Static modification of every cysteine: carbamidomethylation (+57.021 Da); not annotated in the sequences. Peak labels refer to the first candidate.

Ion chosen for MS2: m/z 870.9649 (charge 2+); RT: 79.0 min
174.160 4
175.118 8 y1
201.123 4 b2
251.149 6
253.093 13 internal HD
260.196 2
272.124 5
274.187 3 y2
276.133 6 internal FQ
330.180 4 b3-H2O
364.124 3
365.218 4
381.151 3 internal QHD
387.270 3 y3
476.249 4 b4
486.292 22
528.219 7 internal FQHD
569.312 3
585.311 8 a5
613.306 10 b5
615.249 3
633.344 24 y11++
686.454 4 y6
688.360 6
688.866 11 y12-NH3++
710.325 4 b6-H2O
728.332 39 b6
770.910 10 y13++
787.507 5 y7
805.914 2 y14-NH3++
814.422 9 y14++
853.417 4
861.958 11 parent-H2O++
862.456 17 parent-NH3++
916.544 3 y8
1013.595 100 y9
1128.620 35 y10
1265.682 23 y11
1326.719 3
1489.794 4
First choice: LSFQHDPETSVLIVR (confidence 0.99)
PTMs: none
Elemental formula: C78H125N21O24
Share of listed intensity explained: 84%
Bonds covered: 11 of 14
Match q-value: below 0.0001
Measured neutral mass: 1739.915 Da
Residues whose order the peaks leave open: F3-Q4, S10-L12

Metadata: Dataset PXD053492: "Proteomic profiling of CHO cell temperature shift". Source species: Cricetulus griseus. The sample: strain: CHO-K1 (monoclonal antibody producing); material: cells; medium: SFM-II; treatment: temperature shift to 31 °C. Protein cleavage by trypsin. Mass spectrometer: Orbitrap Eclipse. Fragmentation method: HCD.